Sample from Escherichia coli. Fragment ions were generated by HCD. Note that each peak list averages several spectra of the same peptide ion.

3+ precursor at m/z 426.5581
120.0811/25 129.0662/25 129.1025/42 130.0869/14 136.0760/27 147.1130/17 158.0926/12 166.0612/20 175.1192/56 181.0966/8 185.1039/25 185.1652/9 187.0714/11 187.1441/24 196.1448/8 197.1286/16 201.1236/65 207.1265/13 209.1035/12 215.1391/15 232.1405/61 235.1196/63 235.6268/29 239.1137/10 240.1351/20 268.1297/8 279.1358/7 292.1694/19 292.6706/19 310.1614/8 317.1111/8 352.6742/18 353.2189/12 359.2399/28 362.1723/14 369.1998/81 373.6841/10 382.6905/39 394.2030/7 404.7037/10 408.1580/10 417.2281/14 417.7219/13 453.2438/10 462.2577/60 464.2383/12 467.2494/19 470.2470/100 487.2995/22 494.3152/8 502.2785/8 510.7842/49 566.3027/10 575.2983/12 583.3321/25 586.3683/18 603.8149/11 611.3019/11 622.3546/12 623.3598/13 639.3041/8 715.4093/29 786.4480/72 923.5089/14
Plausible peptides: {"AGEPHAEVQALR": 0.99}
Modified residues: none | Monoisotopic mass: 1276.6524 Da | Share of listed intensity explained: 28%
Peak annotations:
120.0811/25 [none] 129.0662/25 [b2] 129.1025/42 [none] 130.0869/14 [none] 136.0760/27 [none] 147.1130/17 [none] 158.0926/12 [y1-NH3] 166.0612/20 [none] 175.1192/56 [y1] 181.0966/8 [none] 185.1039/25 [none] 185.1652/9 [none] 187.0714/11 [none] 187.1441/24 [none] 196.1448/8 [none] 197.1286/16 [none] 201.1236/65 [none] 207.1265/13 [none] 209.1035/12 [none] 215.1391/15 [none] 232.1405/61 [none] 235.1196/63 [none] 235.6268/29 [none] 239.1137/10 [none] 240.1351/20 [none] 268.1297/8 [none] 279.1358/7 [none] 292.1694/19 [none] 292.6706/19 [none] 310.1614/8 [none] 317.1111/8 [none] 352.6742/18 [none] 353.2189/12 [none] 359.2399/28 [y3] 362.1723/14 [none] 369.1998/81 [none] 373.6841/10 [none] 382.6905/39 [none] 394.2030/7 [none] 404.7037/10 [none] 408.1580/10 [none] 417.2281/14 [none] 417.7219/13 [none] 453.2438/10 [none] 462.2577/60 [y8++] 464.2383/12 [none] 467.2494/19 [none] 470.2470/100 [none] 487.2995/22 [y4] 494.3152/8 [none] 502.2785/8 [none] 510.7842/49 [y9++] 566.3027/10 [y10-H2O++] 575.2983/12 [none] 583.3321/25 [none] 586.3683/18 [y5] 603.8149/11 [y11++] 611.3019/11 [none] 622.3546/12 [none] 623.3598/13 [none] 639.3041/8 [none] 715.4093/29 [y6] 786.4480/72 [y7] 923.5089/14 [y8]